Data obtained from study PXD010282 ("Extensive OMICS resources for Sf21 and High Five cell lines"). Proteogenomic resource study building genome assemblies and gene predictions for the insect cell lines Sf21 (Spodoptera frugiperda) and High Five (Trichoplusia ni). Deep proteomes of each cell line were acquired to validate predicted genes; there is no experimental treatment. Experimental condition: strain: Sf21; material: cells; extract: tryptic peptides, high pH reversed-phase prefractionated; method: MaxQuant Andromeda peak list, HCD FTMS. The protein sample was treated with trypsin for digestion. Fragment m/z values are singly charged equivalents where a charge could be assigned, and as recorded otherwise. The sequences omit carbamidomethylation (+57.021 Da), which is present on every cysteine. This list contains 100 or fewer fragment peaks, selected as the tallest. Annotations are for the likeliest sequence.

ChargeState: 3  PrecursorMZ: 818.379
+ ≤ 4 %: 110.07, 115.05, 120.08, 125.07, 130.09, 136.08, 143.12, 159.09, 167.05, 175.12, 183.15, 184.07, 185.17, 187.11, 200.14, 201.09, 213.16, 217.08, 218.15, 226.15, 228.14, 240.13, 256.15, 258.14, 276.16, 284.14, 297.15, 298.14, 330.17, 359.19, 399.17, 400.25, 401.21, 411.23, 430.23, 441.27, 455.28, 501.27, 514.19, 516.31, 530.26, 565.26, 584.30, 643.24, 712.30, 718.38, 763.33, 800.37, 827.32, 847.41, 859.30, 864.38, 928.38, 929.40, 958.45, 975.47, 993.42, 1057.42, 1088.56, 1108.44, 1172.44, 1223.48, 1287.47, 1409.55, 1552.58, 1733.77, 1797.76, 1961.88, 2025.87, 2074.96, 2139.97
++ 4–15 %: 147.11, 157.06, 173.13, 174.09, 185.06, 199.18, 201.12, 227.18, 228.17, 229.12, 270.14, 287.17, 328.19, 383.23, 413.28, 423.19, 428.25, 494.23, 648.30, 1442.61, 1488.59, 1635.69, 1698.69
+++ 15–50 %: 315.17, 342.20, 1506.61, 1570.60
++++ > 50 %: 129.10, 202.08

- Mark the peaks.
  {"129.10": "y1-H2O+", "130.09": "y1-NH3+", "147.11": "y1+", "159.09": "imm. W", "174.09": "a2+", "184.07": "b2-H2O+", "185.06": "b2-NH3+", "199.18": "int II-CO", "200.14": "int NI-CO", "201.12": "int LD-CO", "202.08": "b2+", "217.08": "int TD", "226.15": "int KP", "227.18": "int II", "228.14": "int NI", "228.17": "int VK", "229.12": "int LD", "256.15": "int PW-CO", "258.14": "y2-H2O+", "276.16": "y2+", "284.14": "int PW", "287.17": "a3+", "297.15": "b3-H2O+", "298.14": "b3-NH3+", "315.17": "b3+", "328.19": "int LDV", "342.20": "int ILD", "359.19": "y3-CH4SO+", "399.17": "int PWD", "400.25": "a4+", "411.23": "b4-NH3+", "423.19": "y3+", "428.25": "b4+", "430.23": "y4-CH4SO+", "441.27": "int ILDV", "455.28": "int IILD", "494.23": "y4+", "514.19": "int PWDD", "565.26": "y5+", "643.24": "int PWDDE", "648.30": "y6-CH4SO+", "712.30": "y6+", "763.33": "y7-CH4SO+", "827.32": "y7+", "864.38": "y8-CH4SO+", "928.38": "y8+", "993.42": "y9-CH4SO+", "1057.42": "y9+", "1172.44": "y10+", "1287.47": "y11+", "1409.55": "y12-CH4SO+", "1506.61": "y13-CH4SO+", "1552.58": "y13-H2O+", "1570.60": "y13+", "1698.69": "y14+", "1733.77": "y15-CH4SO+", "1797.76": "y15+", "1961.88": "y17-CH4SO+", "2025.87": "y17+", "2074.96": "y18-CH4SO+"}

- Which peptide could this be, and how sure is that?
  SNIILDVKPWDDETDM(+15.99)AAM(+15.99)EK - firm, 99%

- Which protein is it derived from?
  Probable elongation factor 1-delta isoform X1 (LOC118279562, A0A2H1WYK3, Spodoptera frugiperda), residues 181 to 201.

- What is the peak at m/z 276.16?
  Ion y2+ is the peak at m/z 276.16: the last 2 residues (EK), charge 1+.

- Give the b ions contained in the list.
  b2, b3 and b4.

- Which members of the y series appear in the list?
  y1, y2, y3, y4, y5, y6, y7, y8, y9, y10, y11, y13, y14, y15 and y17.